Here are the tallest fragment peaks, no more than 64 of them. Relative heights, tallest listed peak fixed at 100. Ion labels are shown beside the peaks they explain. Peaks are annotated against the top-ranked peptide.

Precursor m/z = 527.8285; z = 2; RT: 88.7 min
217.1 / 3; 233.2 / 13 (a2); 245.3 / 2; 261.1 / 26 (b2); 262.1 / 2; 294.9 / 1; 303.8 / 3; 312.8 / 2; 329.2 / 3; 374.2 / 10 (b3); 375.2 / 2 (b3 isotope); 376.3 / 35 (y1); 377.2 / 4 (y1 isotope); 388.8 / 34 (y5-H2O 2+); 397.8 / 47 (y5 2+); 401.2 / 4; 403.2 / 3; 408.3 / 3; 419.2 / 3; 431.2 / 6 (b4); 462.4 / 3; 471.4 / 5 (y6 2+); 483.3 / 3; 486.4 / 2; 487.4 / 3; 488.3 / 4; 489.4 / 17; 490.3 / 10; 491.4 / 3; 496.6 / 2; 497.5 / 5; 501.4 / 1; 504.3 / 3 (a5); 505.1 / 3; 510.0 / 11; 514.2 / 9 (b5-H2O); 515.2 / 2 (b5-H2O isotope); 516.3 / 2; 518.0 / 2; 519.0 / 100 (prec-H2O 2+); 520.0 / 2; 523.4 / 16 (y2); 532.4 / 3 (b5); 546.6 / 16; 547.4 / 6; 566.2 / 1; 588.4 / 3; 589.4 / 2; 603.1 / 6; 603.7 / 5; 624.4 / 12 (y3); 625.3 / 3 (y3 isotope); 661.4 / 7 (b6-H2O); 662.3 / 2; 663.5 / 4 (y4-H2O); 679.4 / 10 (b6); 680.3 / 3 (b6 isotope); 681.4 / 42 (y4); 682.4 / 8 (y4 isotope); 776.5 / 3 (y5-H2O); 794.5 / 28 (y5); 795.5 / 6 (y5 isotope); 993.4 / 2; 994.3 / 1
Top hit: IFIGTFK[TMT6plex] (secure)
Chemical formula: C50[13C]4H84N9[15N]O11; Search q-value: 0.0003; Precursor neutral mass: 1053.642 Da; Order taken from the database: none

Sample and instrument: Species sampled: Homo sapiens. Recorded for this sample: strain: SH-SY5Y; material: cell lysate; extract: streptavidin enrichment of probe-labelled proteins. The enzyme used for digestion was trypsin. These are CID spectra acquired on Orbitrap Fusion Lumos. Fragment tolerance: 0.5 m/z.